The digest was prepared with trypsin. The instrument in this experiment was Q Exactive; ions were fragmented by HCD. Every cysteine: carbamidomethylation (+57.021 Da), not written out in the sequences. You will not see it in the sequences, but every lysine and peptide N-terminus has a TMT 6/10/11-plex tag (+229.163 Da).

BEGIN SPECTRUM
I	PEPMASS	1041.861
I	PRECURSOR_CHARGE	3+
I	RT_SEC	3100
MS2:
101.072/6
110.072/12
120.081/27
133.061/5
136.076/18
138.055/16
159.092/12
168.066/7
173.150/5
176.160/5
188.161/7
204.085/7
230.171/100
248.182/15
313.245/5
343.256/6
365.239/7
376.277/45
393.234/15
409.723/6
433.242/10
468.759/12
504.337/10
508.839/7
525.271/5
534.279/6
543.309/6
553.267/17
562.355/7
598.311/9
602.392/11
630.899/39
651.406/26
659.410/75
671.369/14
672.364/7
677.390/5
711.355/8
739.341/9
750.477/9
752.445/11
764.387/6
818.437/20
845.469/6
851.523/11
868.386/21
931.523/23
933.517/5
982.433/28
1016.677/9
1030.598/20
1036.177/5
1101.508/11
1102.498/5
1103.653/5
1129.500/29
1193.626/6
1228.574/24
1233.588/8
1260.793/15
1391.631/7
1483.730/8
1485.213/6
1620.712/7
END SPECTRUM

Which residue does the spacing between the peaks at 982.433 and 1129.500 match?
With a residue mass of 147.068, phenylalanine (F) matches the gap of 147.067.

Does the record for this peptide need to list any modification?
No modification to report.

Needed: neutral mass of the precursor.
3122.561 Da, where the mass equals 3 times (m/z − 1.00728).

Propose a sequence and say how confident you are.
* YCWENFVYNDNEPFKPWK, probability 99%

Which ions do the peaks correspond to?
376.277 [y1 +K], 562.355 [y2 +W], 659.410 [y3 +P], 1016.677 [y4 +K], 508.839 [y4++], 1260.793 [y6 +PF], 630.899 [y6++], 752.445 [y8++ +NE], 393.234 [b1 +Y], 553.267 [b2 +C], 739.341 [b3 +W], 868.386 [b4 +E], 982.433 [b5 +N], 1129.500 [b6 +F], 1228.574 [b7 +V], 1391.631 [b8 +Y], 1620.712 [b10 +ND], 365.239 [a1], 525.271 [a2], 711.355 [a3], 1101.508 [a6], 602.392 [internal PFK], 120.081 [immonium F], 136.076 [immonium Y], 159.092 [immonium W], 230.171 [intact tag]